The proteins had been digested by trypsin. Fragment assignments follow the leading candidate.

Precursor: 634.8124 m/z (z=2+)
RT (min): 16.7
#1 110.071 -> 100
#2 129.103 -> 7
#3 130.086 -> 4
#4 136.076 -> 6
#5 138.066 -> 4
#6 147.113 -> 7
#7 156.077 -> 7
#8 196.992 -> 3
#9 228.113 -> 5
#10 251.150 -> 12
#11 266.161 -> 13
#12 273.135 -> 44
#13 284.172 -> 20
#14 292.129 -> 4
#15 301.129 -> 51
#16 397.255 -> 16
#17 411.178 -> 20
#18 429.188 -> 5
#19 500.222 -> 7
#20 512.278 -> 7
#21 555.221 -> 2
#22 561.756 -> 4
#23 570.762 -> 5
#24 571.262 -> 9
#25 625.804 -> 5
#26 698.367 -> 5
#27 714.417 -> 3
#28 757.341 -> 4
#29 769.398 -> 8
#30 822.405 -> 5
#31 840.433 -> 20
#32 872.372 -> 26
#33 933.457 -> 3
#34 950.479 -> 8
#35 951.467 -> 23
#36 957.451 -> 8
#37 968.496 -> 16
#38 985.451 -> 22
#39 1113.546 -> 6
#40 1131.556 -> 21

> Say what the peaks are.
[(110.071, "imm. H"), (129.103, "y1-H2O"), (130.086, "y1-NH3"), (136.076, "imm. Y"), (147.113, "y1"), (251.150, "internal LH"), (266.161, "y2-H2O"), (273.135, "a2"), (284.172, "y2"), (292.129, "internal YQ"), (301.129, "b2"), (397.255, "y3"), (411.178, "b3-H2O"), (429.188, "b3"), (500.222, "b4"), (512.278, "y4"), (561.756, "b9++"), (571.262, "b5"), (625.804, "precursor-H2O++"), (698.367, "y5"), (757.341, "b6"), (769.398, "y6"), (840.433, "y7"), (872.372, "b7"), (950.479, "y8-H2O"), (951.467, "y8-NH3"), (957.451, "a8"), (968.496, "y8"), (985.451, "b8"), (1113.546, "y9-H2O"), (1131.556, "y9")]

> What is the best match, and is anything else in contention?
HYQAAWDLHK - 99%

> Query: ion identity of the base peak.
m/z 110.071 is labelled imm. H, which refers to the immonium ion of histidine.

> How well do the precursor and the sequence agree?
The m/z calculates to 634.8122, so the error is +0.3 ppm.

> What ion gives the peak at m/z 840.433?
The peak at m/z 840.433 is assigned to y7, which represents the last 7 residues (AAWDLHK), charge 1+.

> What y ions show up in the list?
y1, y2, y3, y4, y5, y6, y7, y8 and y9.